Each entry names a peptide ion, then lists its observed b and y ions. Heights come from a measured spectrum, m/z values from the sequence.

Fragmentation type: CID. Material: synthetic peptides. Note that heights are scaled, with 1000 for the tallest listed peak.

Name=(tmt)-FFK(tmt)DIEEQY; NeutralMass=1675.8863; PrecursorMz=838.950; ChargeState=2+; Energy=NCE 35
377.239   50 (b1)
498.800   1000 (b4++)
524.307   30 (b2)
555.342   140 (b5++)
619.863   550 (b6++)
681.309   30 (y5)
684.384   620 (b7++)
748.414   800 (b8++)
881.565   40 (b3)
996.592   190 (b4)
1109.676   60 (b5)
1153.594   50 (y7)
1238.719   80 (b6)
1300.662   90 (y8)
1367.761   100 (b7)

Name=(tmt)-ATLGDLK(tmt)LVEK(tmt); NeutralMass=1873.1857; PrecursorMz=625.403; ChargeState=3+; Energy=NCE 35
301.207   50 (b1)
376.276   120 (y1)
402.255   50 (b2)
505.318   120 (y2)
515.339   60 (b3)
537.868   70 (y5++)
572.361   40 (b4)
579.368   170 (b7++)
594.410   1000 (y6++)
604.387   170 (y3)
635.910   110 (b8++)
651.924   40 (y7++)
680.434   100 (y8++)
685.445   150 (b9++)
687.387   600 (b5)
717.471   100 (y4)
736.976   70 (y9++)
749.966   180 (b10++)
787.500   170 (y10++)
800.472   30 (b6)

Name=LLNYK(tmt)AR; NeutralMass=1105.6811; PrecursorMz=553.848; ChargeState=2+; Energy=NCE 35
175.119   344 (y1)
227.175   94 (b2)
246.156   94 (y2)
341.218   94 (b3)
383.742   219 (y4++)
431.273   1000 (b5++)
440.764   781 (y5++)
466.792   94 (b6++)
497.306   531 (y6++)
504.282   156 (b4)
603.414   156 (y3)
766.477   156 (y4)
861.540   281 (b5)
880.520   406 (y5)
932.577   469 (b6)
993.604   31 (y6)

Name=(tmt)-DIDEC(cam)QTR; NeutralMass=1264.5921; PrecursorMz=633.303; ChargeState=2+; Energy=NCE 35
276.167   40 (y2)
345.197   350 (b1)
404.225   30 (y3)
458.281   90 (b2)
461.208   20 (y7++)
564.256   260 (y4)
573.308   1000 (b3)
693.298   840 (y5)
702.351   260 (b4)
808.325   100 (y6)
862.381   90 (b5)
921.409   410 (y7)
990.440   100 (b6)
1091.488   80 (b7)

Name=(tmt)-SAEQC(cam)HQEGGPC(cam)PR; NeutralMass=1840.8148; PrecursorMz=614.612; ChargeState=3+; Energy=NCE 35
175.119   11 (y1)
216.605   11 (y3++)
272.172   77 (y2)
317.202   44 (b1)
388.239   55 (b2)
432.202   55 (y3)
471.719   374 (b6++)
517.282   286 (b3)
519.233   286 (y9++)
529.255   176 (y4)
535.748   1000 (b7++)
586.277   341 (y5)
599.248   220 (y10++)
600.269   714 (b8++)
628.780   77 (b9++)
643.298   725 (y6)
645.341   319 (b4)
657.291   209 (b10++)
663.277   44 (y11++)
705.817   44 (b11++)
727.799   22 (y12++)
763.317   44 (y13++)
772.341   835 (y7)
785.832   220 (b12++)
805.371   505 (b5)
834.359   66 (b13++)
900.399   483 (y8)
942.430   187 (b6)
1037.458   66 (y9)
1070.489   11 (b7)

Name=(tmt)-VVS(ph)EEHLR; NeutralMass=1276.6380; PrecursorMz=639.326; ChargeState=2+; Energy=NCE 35
277.656   10 (y4++)
288.203   150 (y2)
329.239   310 (b1)
425.262   1000 (y3)
428.307   300 (b2)
475.211   60 (y7++)
495.728   100 (b6++)
552.270   100 (b7++)
554.305   740 (y4)
595.305   330 (b3)
683.347   790 (y5)
724.348   90 (b4)
850.345   270 (y6)
853.391   390 (b5)
949.414   120 (y7)
990.450   150 (b6)
1103.534   210 (b7)

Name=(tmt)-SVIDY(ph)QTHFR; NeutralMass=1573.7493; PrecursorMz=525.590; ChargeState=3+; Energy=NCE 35
175.119   110 (y1)
230.127   190 (y3++)
280.651   80 (y4++)
317.202   80 (b1)
322.187   510 (y2)
344.680   30 (y5++)
416.271   450 (b2)
459.246   440 (y3)
466.195   790 (y6++)
529.355   140 (b3)
560.294   550 (y4)
580.250   80 (y8++)
627.292   280 (b8++)
629.784   30 (y9++)
644.382   1000 (b4)
688.353   140 (y5)
700.826   200 (b9++)
887.411   140 (b5)
931.382   50 (y6)
1015.470   90 (b6)
1046.409   50 (y7)
1116.518   40 (b7)

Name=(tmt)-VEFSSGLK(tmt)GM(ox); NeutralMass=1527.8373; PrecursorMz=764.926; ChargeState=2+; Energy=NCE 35
329.239   186 (b1)
458.281   356 (b2)
536.289   17 (y8++)
580.333   102 (y3)
600.810   373 (y9++)
605.350   169 (b3)
653.892   1000 (b8++)
682.403   475 (b9++)
692.382   220 (b4)
693.417   68 (y4)
750.438   119 (y5)
779.414   85 (b5)
836.435   68 (b6)
837.470   102 (y6)
924.502   153 (y7)
949.519   119 (b7)
1071.571   203 (y8)
1200.613   186 (y9)
1306.777   68 (b8)

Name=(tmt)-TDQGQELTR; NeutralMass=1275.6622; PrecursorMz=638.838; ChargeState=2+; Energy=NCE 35
259.650   30 (y4++)
276.167   20 (y2)
331.218   60 (b1)
389.251   90 (y3)
446.245   1000 (b2)
518.293   20 (y4)
574.303   80 (b3)
631.325   20 (b4)
646.352   10 (y5)
703.373   70 (y6)
759.383   70 (b5)
831.432   940 (y7)
888.426   220 (b6)
946.459   100 (y8)
1001.510   70 (b7)
1102.558   60 (b8)

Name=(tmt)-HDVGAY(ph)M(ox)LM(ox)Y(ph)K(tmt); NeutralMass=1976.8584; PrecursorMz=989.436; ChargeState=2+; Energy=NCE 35
355.195   40 (b5++)
367.229   200 (b1)
376.276   490 (y1)
482.256   1000 (b2)
550.228   40 (b7++)
581.324   550 (b3)
619.305   330 (y2)
635.249   30 (y6++)
638.346   240 (b4)
680.287   10 (b9++)
709.383   160 (b5)
748.812   80 (y9++)
766.341   60 (y3)
801.802   110 (b10++)
806.326   180 (y10++)
879.425   200 (y4)
952.413   410 (b6)
1026.460   180 (y5)
1099.448   80 (b7)
1212.532   70 (b8)
1269.490   90 (y6)
1340.527   50 (y7)
1359.568   60 (b9)
1397.548   590 (y8)
1496.617   340 (y9)
1602.597   220 (b10)
1611.644   130 (y10)

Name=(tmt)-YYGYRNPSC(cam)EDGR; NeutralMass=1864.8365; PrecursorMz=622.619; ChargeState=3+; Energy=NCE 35
232.140   140 (y2)
347.167   20 (y3)
393.234   10 (b1)
410.666   10 (y7++)
466.745   60 (b5++)
523.766   60 (b6++)
556.297   20 (b2)
572.293   10 (b7++)
615.809   20 (b8++)
636.241   10 (y5)
695.824   20 (b9++)
723.273   20 (y6)
737.312   30 (y12++)
760.346   60 (b10++)
776.382   20 (b4)
817.859   1000 (b11++)
820.325   70 (y7)
846.370   40 (b12++)
934.368   20 (y8)

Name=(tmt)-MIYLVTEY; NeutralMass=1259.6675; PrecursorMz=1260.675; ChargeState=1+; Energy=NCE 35
361.211   111 (b1)
474.295   400 (b2)
637.358   778 (b3)
750.442   956 (b4)
849.511   1000 (b5)
950.558   289 (b6)
1079.601   289 (b7)